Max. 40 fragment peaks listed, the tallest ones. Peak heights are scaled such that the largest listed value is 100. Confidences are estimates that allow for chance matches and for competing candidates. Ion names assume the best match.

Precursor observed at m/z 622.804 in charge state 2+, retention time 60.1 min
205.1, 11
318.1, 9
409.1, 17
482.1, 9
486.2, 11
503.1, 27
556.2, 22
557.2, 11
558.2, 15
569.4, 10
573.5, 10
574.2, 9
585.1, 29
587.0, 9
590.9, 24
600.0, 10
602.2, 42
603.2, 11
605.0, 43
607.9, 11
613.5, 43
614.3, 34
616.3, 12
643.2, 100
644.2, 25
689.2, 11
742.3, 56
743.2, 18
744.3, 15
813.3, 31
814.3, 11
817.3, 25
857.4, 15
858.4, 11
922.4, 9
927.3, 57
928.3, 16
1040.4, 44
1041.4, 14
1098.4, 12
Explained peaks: 409.1 = y3 | 556.2 = y4 | 643.2 = y5 | 742.3 = y6 | 813.3 = y7 | 927.3 = y8 | 1040.4 = y9 | 205.1 = b2 | 318.1 = b3 | 503.1 = b5 | 602.2 = b6 | 689.2 = b7 | 1098.4 = b10 | 585.1 = b6-NH3 | 574.2 = a6 | 613.5 = precursor-H2O++ | 557.2 = y4 isotope | 603.2 = b6 isotope | 644.2 = y5 isotope | 743.2 = y6 isotope | 814.3 = y7 isotope | 928.3 = y8 isotope | 1041.4 = y9 isotope
Peptide call: GM(+15.99)INAVSFM(+31.99)VK [90%]
Mods: oxidation on M2 and dioxidation on M9
Molecular formula: C53H89N13O17S2
Share of listed intensity explained: 70%
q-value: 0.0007
Protein match: Large ribosomal subunit protein uL30 (rpmD, P0AG53)
Position in protein: 46-56
Organism: Escherichia coli
Neutral mass: 1243.593 Da
Residues whose order the peaks leave open: G1-M2, M9-V10

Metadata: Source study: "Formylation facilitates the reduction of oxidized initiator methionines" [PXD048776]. Derived from Escherichia coli. The study asks how formylation or acetylation of initiator methionines affects their oxidation and their enzymatic reduction by methionine sulfoxide reductases. These two runs appear to be in vitro assays of a formylated MobB N-terminal substrate reduced by MsrA or by MsrB. Conditions of this sample: method: C18 nanoLC, Orbitrap Fusion Lumos, positive mode, DDA CID. Proteins were cut into peptides with trypsin. The method of fragmentation was CID. Fragments were measured at unit resolution, so match them within 0.5 m/z.